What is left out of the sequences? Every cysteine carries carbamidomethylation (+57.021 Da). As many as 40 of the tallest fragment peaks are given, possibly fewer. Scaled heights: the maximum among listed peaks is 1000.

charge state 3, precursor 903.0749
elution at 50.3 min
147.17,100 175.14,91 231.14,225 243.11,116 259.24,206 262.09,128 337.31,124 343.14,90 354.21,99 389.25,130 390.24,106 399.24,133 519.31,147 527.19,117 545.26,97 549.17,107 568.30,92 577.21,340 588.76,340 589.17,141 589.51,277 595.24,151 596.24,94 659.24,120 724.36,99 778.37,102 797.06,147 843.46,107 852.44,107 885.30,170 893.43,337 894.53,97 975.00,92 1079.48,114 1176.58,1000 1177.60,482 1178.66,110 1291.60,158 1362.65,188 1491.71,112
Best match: EELN[Ammonia-loss]GSFLNQTEADPSVDMKEQSR (0.55) / EELNGSFLNQ[Ammonia-loss]TEADPSVDMKEQSR (0.10) / EELNGSFLN[Ammonia-loss]QTEADPSVDMKEQSR (0.05)
Too few site-determining ions to place the modification firmly.
Observed mass: 2706.203 Da
Fragment assignments under the best match: y1+ at 175.14; a2+ at 231.14; b2+ at 259.24; y2+ at 262.09; b3-H2O+ at 354.21; y3+ at 390.24; y4+ at 519.31; y10++ at 588.76; b6-H2O+ at 595.24; y6+ at 778.37; y14++ at 797.06; y7+ at 893.43; y7+ 13C at 894.53; y9+ at 1079.48; y10+ at 1176.58; y10+ 13C at 1177.60; y11+ at 1291.60; y12+ at 1362.65; y13+ at 1491.71

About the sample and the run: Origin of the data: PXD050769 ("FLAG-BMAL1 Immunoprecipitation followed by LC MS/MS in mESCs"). The sample derives from Mus musculus. Nuclear extracts; anti-FLAG IP on Protein G magnetic beads; on-bead reduction, alkylation, trypsin digestion; C18 desalting. nanoLC (50 cm C18, 60 min gradient) on Orbitrap Fusion Lumos, positive DDA, HCD with ion-trap MS2. Sample details: strain: embryonic stem cells; material: nuclear extract; genotype: FLAG-BMAL1 expressing; treatment: anti-FLAG immunoprecipitation; extract: anti-FLAG pull-down, on-bead tryptic digest. Cleaved with trypsin. Precursors were fragmented using HCD. MS2 resolution: low (0.5 m/z tolerance).